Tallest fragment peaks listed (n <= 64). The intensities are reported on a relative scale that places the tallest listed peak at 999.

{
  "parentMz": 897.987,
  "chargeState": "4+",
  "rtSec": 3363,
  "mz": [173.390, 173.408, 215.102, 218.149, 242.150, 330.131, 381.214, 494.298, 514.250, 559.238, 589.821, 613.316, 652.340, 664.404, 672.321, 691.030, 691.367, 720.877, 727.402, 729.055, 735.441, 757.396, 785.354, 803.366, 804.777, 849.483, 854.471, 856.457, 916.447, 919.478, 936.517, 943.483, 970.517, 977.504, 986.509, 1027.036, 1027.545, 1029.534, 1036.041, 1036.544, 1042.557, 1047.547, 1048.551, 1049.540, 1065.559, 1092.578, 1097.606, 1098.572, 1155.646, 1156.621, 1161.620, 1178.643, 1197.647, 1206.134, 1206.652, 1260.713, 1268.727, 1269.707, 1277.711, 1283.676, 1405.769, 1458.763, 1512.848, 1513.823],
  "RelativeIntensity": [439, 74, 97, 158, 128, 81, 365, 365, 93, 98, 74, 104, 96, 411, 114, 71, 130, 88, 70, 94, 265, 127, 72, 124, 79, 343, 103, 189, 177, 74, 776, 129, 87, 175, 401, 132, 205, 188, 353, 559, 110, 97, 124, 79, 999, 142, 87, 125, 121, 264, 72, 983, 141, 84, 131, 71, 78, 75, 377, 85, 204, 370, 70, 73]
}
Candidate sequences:
  VDDGTALMLLSVSRPVSTEVIQVLESNAGIIYAK 0.99
Modifications: none
Elemental formula: C158H266N40O52S
Share of listed intensity explained: 76%
Cleavages seen: 21 of 33
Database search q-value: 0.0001
Protein match: D-3-phosphoglycerate dehydrogenase (serA, A0A0D8FW32)
Position in protein: 485-518
Species: Ferrimicrobium acidiphilum
Ions assigned:
1065.559 y(10)
1178.643 y(11)
936.517 y(9)
1036.544 b(20)^2 iso1
664.404 y(6)
986.509 b(19)^2
1277.711 y(12)
1458.763 b(14)
381.214 y(3)
494.298 y(4)
1036.041 b(20)^2
849.483 y(8)
735.441 y(7)
1156.621 b(22)^2
1027.545 b(20)-H2O^2 iso1
1405.769 y(13)
1029.534 b(10)
916.447 b(9)
977.504 b(19)-H2O^2
218.149 y(2)
1092.578 b(21)^2
1027.036 b(20)-H2O^2
242.150 int. IQ
803.366 b(8)
1048.551 y(10)-H2O iso1
672.321 b(7)
613.316 int. PVSTEV
559.238 b(6)
1047.547 y(10)-H2O
215.102 b(2)
514.250 int. PVSTE
720.877 b(14)-H2O^2
330.131 b(3)
589.821 y(11)^2
1161.620 y(11)-NH3
785.354 b(8)-H2O

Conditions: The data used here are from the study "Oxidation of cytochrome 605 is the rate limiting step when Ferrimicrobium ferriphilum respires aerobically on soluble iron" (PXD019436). Species of origin: Ferrimicrobium acidiphilum DSM 19497. Experimental condition: run type: fraction series; strain: DSM 19497; material: cells; fraction: basic reverse phase fraction 05. Proteolytic enzyme: trypsin. Setup: Orbitrap Fusion, HCD.